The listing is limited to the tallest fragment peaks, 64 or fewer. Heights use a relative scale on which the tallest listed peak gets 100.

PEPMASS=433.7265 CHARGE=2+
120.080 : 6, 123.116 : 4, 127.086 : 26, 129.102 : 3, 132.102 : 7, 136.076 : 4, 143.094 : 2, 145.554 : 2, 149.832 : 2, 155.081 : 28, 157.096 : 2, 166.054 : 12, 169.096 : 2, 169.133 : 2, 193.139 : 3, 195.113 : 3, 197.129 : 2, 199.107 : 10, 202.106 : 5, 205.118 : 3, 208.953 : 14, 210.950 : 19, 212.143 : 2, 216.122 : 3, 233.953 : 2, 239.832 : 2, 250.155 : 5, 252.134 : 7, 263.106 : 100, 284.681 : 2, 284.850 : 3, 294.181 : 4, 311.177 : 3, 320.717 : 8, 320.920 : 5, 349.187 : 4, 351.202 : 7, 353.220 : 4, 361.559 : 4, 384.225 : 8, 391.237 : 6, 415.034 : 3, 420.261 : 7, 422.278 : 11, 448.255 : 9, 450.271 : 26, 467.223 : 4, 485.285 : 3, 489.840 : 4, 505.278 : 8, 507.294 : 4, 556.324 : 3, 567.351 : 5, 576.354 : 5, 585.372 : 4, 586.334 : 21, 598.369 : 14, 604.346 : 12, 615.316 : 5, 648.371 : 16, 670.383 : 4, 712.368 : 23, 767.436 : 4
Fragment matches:
166.054	y_1
263.106	y_2
615.316	y_6
712.368	y_7
155.081	b_2
252.134	b_3
349.187	b_4
448.255	b_5
505.278	b_6
604.346	b_7
199.107	y_2-CH4SO
648.371	y_7-CH4SO
586.334	b_7-H2O
127.086	a_2
420.261	a_5
576.354	a_7
129.102	internal-VG-CO
157.096	internal-VG
169.133	internal-PV-CO
195.113	internal-PP
197.129	internal-PV
294.181	internal-PPV
351.202	internal-PPVG
353.220	internal-PVGV
391.237	internal-PPPV
450.271	internal-PPVGV
Plausible peptides:
1. GPPPVGVPM[Oxidation] (0.99)
Modifications: oxidation on M9; Molecular formula: C39H63N9O11S; Monoisotopic mass: 865.4368 Da; Intensity explained: 66%; Bond coverage: 7 of 8; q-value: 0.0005; Taxon: Homo sapiens; Measured neutral mass: 865.438 Da

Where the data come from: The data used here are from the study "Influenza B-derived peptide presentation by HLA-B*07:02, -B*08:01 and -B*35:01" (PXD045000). This one is from Homo sapiens. Sample details: strain: C1R.B*07:02; material: B-lymphoblastoid cells; genotype: transfected with HLA-B*07:02; treatment: uninfected; extract: HLA class I peptides immunopurified with W6/32 antibody; fraction: pool 5. No digest: the peptides were measured without adding a protease. Acquired on Q Exactive.